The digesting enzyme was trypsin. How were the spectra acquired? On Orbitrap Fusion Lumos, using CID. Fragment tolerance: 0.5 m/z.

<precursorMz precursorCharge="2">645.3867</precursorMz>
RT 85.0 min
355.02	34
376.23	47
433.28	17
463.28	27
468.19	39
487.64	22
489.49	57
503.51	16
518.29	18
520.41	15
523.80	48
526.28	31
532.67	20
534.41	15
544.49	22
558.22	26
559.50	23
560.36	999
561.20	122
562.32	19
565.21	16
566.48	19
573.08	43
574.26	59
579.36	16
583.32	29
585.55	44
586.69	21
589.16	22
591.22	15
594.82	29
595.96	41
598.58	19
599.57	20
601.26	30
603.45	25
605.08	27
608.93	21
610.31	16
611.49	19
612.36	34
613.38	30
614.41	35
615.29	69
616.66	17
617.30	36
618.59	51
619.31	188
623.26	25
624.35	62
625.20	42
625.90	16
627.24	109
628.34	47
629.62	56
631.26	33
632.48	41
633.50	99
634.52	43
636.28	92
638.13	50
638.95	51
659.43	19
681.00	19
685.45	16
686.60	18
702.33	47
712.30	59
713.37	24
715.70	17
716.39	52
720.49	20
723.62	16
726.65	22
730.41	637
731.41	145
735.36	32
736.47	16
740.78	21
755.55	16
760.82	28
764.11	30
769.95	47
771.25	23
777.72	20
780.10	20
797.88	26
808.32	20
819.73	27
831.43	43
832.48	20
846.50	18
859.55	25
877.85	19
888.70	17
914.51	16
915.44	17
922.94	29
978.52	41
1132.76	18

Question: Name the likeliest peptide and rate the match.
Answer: VIVFDGVPSK[TMT6plex]
Chance of being right: 99%

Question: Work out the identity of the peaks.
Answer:
| m/z | ion |
|---|---|
| 376.23 | y1 |
| 463.28 | y2 |
| 560.36 | y3 |
| 716.39 | y5 |
| 831.43 | y6 |
| 978.52 | y7 |
| 574.26 | b5 |
| 631.26 | b6 |
| 730.41 | b7 |
| 712.30 | b7-18 |
| 636.28 | precursor-18(2+) |
| 561.20 | y3 M+1 |
| 713.37 | b7-18 M+1 |
| 731.41 | b7 M+1 |
| 832.48 | y6 M+1 |

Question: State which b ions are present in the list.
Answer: b5, b6 and b7.

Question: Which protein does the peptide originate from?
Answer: ATP-binding cassette sub-family E member 1 (ABCE1, P61221), residues 532 to 541.

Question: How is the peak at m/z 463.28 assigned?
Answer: The peak at m/z 463.28 comes from y2, that is, the last 2 residues (SK), charge 1+.